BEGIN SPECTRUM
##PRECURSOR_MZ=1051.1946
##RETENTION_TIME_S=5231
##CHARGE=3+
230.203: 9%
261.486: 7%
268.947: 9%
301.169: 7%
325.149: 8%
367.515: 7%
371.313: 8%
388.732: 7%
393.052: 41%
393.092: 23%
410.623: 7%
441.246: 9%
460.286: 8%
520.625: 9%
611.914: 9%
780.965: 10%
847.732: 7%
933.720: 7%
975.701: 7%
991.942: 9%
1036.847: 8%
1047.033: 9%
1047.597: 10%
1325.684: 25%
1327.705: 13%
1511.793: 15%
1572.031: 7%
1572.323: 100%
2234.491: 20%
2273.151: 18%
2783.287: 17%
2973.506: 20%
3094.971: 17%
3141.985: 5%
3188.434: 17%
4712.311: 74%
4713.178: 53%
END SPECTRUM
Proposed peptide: QVNVPGAGYEDLSNPVSVYDVNNFLTALR (confidence 0.60)
Observed mass: 3150.562 Da
Annotation:
ion	m/z
b3-NH3	325.149
b4	441.246
y4	460.286
y9	1047.597
y11	1325.684
y13	1511.793

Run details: Sample: Schistosoma mansoni. Recorded for this sample: material: esophageal fragment of adult worm; time: adult, 45 days after mouse infection. enzyme=trypsin. Instrument of acquisition: Q Exactive HF.